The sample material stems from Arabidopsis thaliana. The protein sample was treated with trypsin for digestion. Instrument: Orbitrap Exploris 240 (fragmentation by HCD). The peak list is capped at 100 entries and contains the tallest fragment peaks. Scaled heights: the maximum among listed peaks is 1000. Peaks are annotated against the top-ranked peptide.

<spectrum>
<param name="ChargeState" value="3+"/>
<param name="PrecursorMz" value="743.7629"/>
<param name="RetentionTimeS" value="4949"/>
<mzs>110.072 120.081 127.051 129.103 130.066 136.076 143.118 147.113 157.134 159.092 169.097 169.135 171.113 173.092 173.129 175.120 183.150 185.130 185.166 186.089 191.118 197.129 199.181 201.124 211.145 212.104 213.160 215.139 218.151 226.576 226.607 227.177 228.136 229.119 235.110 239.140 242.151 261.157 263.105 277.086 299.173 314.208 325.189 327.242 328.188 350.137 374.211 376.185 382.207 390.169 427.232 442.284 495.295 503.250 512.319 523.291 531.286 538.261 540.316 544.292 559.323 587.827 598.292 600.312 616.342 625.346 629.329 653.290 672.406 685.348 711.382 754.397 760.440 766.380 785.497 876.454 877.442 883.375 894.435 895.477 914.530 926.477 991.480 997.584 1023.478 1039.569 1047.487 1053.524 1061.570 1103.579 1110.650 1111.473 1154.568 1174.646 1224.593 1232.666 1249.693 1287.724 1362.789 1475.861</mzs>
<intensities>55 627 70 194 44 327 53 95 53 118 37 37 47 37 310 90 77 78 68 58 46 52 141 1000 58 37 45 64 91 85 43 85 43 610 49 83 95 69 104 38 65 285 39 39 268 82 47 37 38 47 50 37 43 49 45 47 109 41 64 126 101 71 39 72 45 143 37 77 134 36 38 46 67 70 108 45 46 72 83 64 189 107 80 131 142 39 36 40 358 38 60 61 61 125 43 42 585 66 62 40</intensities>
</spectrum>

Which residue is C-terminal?
Lysine [K].

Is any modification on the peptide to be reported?
No, nothing to report.

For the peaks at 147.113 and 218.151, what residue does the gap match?
The gap amounts to 71.038; the matching residue is alanine (A) at residue mass 71.037.

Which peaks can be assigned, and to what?
110.072: immonium H
129.103: y1-H2O
147.113: y1
201.124: a2
218.151: y2
229.119: b2
242.151: GAL internal
299.173: LGQ internal
328.188: b3
598.292: y5
616.342: y11-H2O^2
625.346: y11^2
711.382: y6
926.477: y8
1232.666: y11-NH3
1249.693: y11
1362.789: y12
1475.861: y13

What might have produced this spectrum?
DLVLGQGALIPLLSQLNEHAK, probability 99%
Likely co-fragmented peptide: TVLIM(ox)ELINNIAK [z=2] - b3 314.208, y5 559.323, y6 672.406, y8 914.530, y9 1061.570, y10 1174.646